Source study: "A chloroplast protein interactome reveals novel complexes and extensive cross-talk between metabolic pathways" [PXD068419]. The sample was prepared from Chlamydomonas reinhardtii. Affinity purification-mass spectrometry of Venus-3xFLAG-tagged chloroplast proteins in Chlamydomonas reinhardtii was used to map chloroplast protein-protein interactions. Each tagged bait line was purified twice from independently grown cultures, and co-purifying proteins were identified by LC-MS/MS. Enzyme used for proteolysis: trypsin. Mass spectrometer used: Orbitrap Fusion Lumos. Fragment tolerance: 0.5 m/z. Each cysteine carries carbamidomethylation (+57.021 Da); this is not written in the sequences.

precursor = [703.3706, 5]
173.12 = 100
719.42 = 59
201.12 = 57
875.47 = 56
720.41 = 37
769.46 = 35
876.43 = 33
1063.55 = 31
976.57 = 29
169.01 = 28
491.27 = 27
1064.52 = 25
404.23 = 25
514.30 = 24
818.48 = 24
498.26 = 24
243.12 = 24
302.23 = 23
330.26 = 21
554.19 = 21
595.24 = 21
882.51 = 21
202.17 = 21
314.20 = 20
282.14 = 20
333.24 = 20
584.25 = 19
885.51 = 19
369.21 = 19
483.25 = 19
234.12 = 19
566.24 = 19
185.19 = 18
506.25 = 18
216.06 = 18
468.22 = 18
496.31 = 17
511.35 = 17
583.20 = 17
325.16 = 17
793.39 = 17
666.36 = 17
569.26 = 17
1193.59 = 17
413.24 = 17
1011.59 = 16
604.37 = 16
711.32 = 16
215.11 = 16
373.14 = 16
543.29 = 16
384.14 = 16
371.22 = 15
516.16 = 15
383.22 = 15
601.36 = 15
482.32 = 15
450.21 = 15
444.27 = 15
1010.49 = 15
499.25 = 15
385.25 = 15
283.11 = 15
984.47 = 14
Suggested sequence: TVELASPALEAAAPAISNTVSDVLESTGVDLSAVSK
Reliability: probable, 90%
Precursor mass error: +0.6 ppm
Precursor neutral mass: 3511.817 Da
Residues the ladder does not order: T1-V2, L4-A5, P7-A8, A11-E25, S35-K36
Fragment assignments: {"173.12": "a2", "719.42": "y7", "201.12": "b2", "875.47": "y9", "769.46": "b8", "876.43": "y9 M+1", "1063.55": "y11", "976.57": "y10", "491.27": "y5", "1064.52": "y11 M+1", "404.23": "y4", "514.30": "b5", "818.48": "y8", "302.23": "a3", "330.26": "b3", "882.51": "b9", "333.24": "y3", "234.12": "y2", "496.31": "b5-H2O", "1011.59": "b10", "604.37": "y6", "601.36": "b6"}